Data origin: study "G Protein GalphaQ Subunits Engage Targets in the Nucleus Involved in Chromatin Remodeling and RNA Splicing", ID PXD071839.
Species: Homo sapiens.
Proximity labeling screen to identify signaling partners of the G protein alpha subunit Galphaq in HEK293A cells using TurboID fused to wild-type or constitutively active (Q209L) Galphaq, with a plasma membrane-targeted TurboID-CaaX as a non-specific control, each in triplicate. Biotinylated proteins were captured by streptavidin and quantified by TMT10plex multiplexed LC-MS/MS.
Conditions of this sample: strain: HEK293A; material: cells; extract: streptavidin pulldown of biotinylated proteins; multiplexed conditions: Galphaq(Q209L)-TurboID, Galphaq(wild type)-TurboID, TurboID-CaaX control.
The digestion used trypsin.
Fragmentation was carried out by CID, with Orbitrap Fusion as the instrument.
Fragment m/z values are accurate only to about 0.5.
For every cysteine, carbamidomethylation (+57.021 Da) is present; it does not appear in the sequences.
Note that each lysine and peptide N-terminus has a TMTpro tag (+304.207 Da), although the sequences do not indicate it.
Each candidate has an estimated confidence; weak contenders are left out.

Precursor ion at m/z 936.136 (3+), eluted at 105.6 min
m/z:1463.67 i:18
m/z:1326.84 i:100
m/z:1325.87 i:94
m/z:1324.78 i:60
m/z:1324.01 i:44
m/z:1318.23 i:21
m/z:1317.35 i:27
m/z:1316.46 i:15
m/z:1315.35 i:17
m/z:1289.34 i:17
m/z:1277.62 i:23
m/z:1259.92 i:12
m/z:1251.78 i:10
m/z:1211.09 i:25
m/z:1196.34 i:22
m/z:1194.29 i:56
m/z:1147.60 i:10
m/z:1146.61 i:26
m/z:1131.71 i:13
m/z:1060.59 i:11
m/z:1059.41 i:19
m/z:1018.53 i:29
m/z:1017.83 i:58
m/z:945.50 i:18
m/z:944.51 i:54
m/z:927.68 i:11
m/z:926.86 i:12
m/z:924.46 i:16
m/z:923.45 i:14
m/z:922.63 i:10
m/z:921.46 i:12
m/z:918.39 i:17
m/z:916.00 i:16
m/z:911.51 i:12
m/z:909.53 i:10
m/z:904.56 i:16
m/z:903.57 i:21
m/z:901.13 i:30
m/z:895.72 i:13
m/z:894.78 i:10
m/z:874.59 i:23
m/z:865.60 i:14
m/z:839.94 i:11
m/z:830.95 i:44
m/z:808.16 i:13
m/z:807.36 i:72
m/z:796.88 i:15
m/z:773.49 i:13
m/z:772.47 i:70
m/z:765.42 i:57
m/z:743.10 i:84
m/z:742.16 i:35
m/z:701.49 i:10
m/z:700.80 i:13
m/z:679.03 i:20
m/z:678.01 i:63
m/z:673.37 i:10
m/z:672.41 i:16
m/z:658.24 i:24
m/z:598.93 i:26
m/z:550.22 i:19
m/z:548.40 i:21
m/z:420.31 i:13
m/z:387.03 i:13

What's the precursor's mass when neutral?
2805.386 Da, i.e. (m/z − 1.00728) × 3.

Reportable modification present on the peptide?
No, nothing to report.

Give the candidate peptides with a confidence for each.
DNKETFGEMSDGDVQEQLR
Match probability: 0.99

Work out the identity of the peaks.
[(420.31, "b1"), (548.40, "b4^2"), (598.93, "b5^2"), (672.41, "b6^2"), (673.37, "y5"), (765.42, "b8^2"), (772.47, "y6"), (773.49, "y6 iso1"), (830.95, "b9^2"), (865.60, "b10-H2O^2"), (874.59, "b10^2"), (944.51, "y8"), (945.50, "y8 iso1"), (1017.83, "b13^2"), (1131.71, "b15^2"), (1146.61, "y10"), (1147.60, "y10 iso1"), (1194.29, "y18^2"), (1196.34, "b16^2"), (1277.62, "y11"), (1463.67, "y13")]